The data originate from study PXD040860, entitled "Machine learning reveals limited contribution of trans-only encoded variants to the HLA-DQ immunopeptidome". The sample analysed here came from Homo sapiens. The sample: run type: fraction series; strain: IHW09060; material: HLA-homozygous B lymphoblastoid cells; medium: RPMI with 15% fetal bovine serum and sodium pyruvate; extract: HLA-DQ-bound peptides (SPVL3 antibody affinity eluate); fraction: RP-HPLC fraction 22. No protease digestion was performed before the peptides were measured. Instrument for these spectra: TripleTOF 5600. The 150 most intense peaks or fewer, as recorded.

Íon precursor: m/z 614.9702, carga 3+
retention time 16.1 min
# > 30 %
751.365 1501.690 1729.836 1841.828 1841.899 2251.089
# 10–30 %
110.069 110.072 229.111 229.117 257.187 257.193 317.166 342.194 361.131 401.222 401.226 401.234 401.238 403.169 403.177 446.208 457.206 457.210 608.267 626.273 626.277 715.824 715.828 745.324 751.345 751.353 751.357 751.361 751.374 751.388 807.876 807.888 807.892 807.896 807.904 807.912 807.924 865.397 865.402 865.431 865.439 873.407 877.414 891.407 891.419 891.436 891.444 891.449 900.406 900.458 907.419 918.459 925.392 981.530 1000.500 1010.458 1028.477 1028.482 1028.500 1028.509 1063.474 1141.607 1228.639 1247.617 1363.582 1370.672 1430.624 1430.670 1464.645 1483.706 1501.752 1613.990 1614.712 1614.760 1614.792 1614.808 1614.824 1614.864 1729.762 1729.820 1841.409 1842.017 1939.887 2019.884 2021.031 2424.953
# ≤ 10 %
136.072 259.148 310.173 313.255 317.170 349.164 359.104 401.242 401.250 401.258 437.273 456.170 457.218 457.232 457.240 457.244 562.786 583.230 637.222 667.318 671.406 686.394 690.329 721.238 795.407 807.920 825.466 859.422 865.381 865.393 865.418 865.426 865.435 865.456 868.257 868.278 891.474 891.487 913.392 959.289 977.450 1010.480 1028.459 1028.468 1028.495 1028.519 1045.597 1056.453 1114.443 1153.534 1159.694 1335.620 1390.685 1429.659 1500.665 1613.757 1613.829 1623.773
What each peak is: 110.07 imm. H | 229.12 b2 | 342.19 b3 | 349.16 y3 | 361.13 int(ACW) | 403.17 int(DIAC) | 403.18 int(CWI) | 446.21 y7 2+ | 562.79 y9-NH3 2+ | 608.27 y5-H2O | 626.28 y5 | 715.83 y11 2+ | 751.35 y12 2+ | 807.90 y13 2+ | 865.40 y14 2+ | 873.41 y7-H2O | 891.44 y7 | 1010.48 y8-H2O | 1028.48 y8 | 1141.61 y9 | 1430.67 y11 | 1483.71 y12-H2O | 1501.69 y12 | 1614.79 y13 | 1729.82 y14
Putative peptide: LDIACWIHHKYNSDK (prob. 0.99)
Modified residues: none
Mass error: +0.3 ppm
Intensity explained: 20%
Bond coverage: 9 of 14
Protein's organism: Homo sapiens
Residues whose order the peaks leave open: C5-W6, H9-K10, Y11-N12, S13-K15